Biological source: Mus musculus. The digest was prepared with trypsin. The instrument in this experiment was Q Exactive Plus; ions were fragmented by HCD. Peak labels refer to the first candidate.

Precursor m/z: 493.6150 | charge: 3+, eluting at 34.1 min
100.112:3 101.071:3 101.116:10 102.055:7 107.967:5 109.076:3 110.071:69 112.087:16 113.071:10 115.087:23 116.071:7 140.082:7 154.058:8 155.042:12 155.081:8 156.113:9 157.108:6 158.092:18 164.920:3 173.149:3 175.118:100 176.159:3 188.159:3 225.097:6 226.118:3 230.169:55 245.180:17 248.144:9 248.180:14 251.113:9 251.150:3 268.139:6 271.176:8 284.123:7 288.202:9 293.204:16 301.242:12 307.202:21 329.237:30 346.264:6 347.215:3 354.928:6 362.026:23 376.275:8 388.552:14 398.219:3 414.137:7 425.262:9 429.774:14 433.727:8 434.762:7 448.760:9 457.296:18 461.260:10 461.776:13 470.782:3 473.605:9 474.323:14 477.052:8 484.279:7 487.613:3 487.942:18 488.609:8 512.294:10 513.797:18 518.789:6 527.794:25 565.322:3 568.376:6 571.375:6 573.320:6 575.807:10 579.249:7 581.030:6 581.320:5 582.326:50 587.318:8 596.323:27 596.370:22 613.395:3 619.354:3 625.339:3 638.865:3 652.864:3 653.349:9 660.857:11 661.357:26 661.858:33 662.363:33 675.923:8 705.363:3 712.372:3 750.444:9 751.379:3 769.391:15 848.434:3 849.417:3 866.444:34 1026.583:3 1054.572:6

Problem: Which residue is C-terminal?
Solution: Arginine, R.

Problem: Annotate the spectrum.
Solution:
101.071,imm Q
102.055,imm E
110.071,imm H
112.087,imm R-17
155.081,int(PG)
157.108,y1-18
158.092,y1-17
175.118,y1
225.097,int(SH)
230.169,tag ion
251.150,int(HL)
271.176,y2-17
284.123,int(PGE)
288.202,y2
301.242,a1
307.202,b3^2
329.237,b1
347.215,b4-17^2
425.262,y3
433.727,y8^2
448.760,b6^2
457.296,b2
484.279,b7^2
487.613,p-18^3
487.942,p-17^3
512.294,y4
518.789,b8-18^2
527.794,b8^2
565.322,y5-18
575.807,y10^2
579.249,int(PGEASH)
587.318,b9-18^2
596.323,b9^2
596.370,b3-17
613.395,b3
652.864,b10^2
712.372,y6
750.444,b5-17
751.379,y7-18
769.391,y7
848.434,y8-18
849.417,y8-17
866.444,y8
1026.583,a8
1054.572,b8

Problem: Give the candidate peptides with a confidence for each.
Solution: {"(tmt)-VQRPGEASHLR": "99%"}

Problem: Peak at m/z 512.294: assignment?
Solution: m/z: 512.294 | Ion: y4 | Description: the last 4 residues (SHLR), charge 1+